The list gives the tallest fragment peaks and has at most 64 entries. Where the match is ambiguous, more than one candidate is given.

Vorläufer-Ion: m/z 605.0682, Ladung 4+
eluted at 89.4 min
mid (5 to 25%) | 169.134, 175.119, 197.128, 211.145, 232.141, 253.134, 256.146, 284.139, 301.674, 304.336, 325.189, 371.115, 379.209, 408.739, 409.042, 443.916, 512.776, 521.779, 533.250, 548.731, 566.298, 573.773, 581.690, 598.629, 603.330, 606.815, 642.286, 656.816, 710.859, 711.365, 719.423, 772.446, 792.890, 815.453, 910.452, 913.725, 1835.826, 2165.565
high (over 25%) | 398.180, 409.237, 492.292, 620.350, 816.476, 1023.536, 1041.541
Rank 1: EPHGVTGHIIPWNYPVQIFGR
P(correct): 0.90
Modified residues: none
Molecular formula: C114H165N31O28
Calculated mass: 2416.2440 Da
Error: -0.1 ppm
Explained intensity: 73%
Bonds covered: 8 of 20
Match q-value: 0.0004
Protein: Aldehyde dehydrogenase (Pden_1254, A1B1G5)
Measured neutral mass: 2416.244 Da
Labelled peaks: 169.134 int PV-CO | 175.119 y1 | 197.128 int PV | 211.145 int IP | 232.141 y2 | 256.146 int PW-CO | 284.139 int PW | 325.189 int PVQ | 379.209 y3 | 398.180 int PWN | 408.739 y7++ | 492.292 y4 | 603.330 y5-NH3 | 620.350 y5 | 710.859 b13-H2O++ | 711.365 b13-H2O++ isotope | 719.423 y6 | 792.890 b14-NH3++ | 816.476 y7 | 910.452 b9-H2O | 1023.536 b10-H2O | 1041.541 b10

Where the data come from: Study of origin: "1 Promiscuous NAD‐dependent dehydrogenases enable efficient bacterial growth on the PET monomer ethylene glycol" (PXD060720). The sample was obtained from Paracoccus denitrificans SD1. The sample: material: cells. Digestion of the proteins employed trypsin. Setup: Orbitrap Exploris 480, HCD.